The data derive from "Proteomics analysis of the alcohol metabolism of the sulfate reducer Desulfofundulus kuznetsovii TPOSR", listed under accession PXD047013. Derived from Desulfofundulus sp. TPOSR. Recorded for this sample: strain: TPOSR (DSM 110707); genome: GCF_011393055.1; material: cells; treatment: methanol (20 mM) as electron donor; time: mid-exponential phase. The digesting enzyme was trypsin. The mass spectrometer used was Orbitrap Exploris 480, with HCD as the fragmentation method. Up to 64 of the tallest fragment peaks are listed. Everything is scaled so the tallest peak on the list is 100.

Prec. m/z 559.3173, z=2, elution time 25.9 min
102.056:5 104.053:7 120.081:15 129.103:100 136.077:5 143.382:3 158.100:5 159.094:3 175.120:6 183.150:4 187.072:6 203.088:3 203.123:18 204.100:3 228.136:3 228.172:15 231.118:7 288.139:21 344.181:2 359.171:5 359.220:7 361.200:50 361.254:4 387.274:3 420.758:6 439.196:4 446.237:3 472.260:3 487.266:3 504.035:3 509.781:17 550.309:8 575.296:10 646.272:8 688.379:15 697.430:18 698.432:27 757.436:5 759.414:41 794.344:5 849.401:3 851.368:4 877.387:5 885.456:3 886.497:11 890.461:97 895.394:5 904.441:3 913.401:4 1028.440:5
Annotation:
  104.053 Imm-M
  159.094 Imm-W
  175.120 y1
  203.088 int(MA)
  228.172 b2
  361.200 y2
  472.260 b8^2+
  509.781 y8^2+
  550.309 parent-18^2+
  575.296 y4
  688.379 y5
  757.436 b7
  759.414 y6
  890.461 y7
Match: VKMAIVDWR (0.99)
Calculated mass: 1116.6114 Da
Bond coverage: 7 of 8
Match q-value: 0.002
Neutral mass: 1116.620 Da
Stretches of unproven order: V6-D7